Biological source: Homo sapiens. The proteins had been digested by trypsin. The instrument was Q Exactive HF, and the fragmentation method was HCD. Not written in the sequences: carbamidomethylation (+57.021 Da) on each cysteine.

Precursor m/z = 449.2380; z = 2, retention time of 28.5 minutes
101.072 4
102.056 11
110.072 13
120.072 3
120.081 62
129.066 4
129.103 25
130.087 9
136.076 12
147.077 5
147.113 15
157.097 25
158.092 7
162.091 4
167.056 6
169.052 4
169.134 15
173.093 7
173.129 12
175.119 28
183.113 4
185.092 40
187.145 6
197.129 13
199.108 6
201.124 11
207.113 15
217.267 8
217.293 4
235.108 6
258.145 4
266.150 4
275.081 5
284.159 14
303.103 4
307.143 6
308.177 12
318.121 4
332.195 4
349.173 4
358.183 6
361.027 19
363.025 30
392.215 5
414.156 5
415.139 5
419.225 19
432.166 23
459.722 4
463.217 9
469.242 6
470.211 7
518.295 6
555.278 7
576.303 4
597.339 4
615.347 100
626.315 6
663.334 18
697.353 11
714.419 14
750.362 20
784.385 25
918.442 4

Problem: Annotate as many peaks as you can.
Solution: 147.11 y1; 392.22 y4; 555.28 y5; 626.32 y6; 697.35 y7; 784.39 y8; 201.12 b2; 129.10 y1-H2O; 130.09 y1-NH3; 183.11 b2-H2O; 173.13 a2; 136.08 imm Y

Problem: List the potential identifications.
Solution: ISAAYGSTK 0.99

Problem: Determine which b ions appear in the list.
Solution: b2.